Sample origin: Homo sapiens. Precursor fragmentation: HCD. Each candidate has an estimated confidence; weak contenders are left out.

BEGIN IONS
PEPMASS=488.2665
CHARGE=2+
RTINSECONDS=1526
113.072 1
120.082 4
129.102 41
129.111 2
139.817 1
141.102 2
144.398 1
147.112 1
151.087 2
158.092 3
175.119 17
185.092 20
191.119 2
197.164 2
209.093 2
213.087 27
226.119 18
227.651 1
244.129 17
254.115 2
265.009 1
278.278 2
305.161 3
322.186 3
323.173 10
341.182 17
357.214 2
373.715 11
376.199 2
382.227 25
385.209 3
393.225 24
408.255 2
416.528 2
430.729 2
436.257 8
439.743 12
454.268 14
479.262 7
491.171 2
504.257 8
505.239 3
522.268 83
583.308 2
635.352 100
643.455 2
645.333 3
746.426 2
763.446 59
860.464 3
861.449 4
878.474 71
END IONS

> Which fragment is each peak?
y1+ +R at 175.119 | y2+ +F at 322.186 | y3+ +A at 393.225 | y4+ +E at 522.268 | y5+ +I at 635.352 | y6+ +K at 763.446 | y6++ at 382.227 | y7+ +D at 878.474 | y7++ at 439.743 | b2+ +PD at 213.087 | b3+ +K at 341.182 | b4+ +I at 454.268 | b5+ +E at 583.308 | y1-NH3+ at 158.092 | y2-NH3+ at 305.161 | y3-NH3+ at 376.199 | y4-H2O+ at 504.257 | y4-NH3+ at 505.239 | y6-NH3+ at 746.426 | y6-NH3++ at 373.715 | y7-H2O+ at 860.464 | y7-NH3+ at 861.449 | b3-H2O+ at 323.173 | b4-H2O+ at 436.257 | a2+ at 185.092 | parent-H2O++ at 479.262 | internal DK at 244.129 | internal DKI at 357.214 | immonium F at 120.082

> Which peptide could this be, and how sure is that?
1. PDKIEAFR (0.99)